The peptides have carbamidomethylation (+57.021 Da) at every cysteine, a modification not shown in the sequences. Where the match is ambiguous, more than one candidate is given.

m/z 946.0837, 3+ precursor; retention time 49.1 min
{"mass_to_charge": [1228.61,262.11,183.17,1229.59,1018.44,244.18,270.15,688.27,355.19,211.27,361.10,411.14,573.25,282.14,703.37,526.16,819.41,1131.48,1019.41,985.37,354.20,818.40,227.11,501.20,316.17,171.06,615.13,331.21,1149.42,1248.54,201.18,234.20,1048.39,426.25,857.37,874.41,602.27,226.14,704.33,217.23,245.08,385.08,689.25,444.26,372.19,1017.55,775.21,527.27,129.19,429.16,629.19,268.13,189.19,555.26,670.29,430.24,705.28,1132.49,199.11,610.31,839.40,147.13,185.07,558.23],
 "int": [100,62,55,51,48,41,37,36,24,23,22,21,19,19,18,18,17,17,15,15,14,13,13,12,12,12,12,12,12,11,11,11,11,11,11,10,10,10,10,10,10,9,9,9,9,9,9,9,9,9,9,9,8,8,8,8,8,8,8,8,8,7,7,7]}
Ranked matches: {"TCVPSTSAEDMSENVPIAEDTTEQPK": "almost certain, 99%"}
Modified residues: only the fixed ones
Precursor error: -4.7 ppm
Intensity explained: 49%
Backbone bonds with an ion: 13 of 25
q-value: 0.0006
Taxon: Homo sapiens
Assignments:
* 129.19 = y1-18
* 147.13 = y1
* 226.14 = y2-18
* 227.11 = y2-17
* 244.18 = y2
* 262.11 = b2
* 354.20 = y3-18
* 355.19 = y3-17
* 361.10 = b3
* 372.19 = y3
* 501.20 = y4
* 602.27 = y5
* 703.37 = y6
* 704.33 = y6 isotope
* 818.40 = y7
* 1018.44 = y9
* 1019.41 = y9 isotope
* 1048.39 = b10
* 1131.48 = y10
* 1132.49 = y10 isotope
* 1228.61 = y11
* 1229.59 = y11 isotope
* 1248.54 = b12-18

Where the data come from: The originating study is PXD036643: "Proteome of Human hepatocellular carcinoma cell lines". Source species: Homo sapiens. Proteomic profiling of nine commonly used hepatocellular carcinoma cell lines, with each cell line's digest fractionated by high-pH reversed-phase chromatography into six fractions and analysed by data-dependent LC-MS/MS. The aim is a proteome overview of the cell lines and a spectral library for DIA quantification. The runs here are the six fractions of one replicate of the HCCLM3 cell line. The sample: run type: fraction series; strain: HCCLM3; material: cultured cells; health: hepatocellular carcinoma; medium: DMEM with 10% fetal bovine serum; extract: whole-cell lysate tryptic peptides, high-pH reversed-phase fractionated; fraction: 1. For digestion, trypsin was used. Instrument: Q Exactive HF; fragmentation: HCD. Fragment m/z values are accurate only to about 0.5.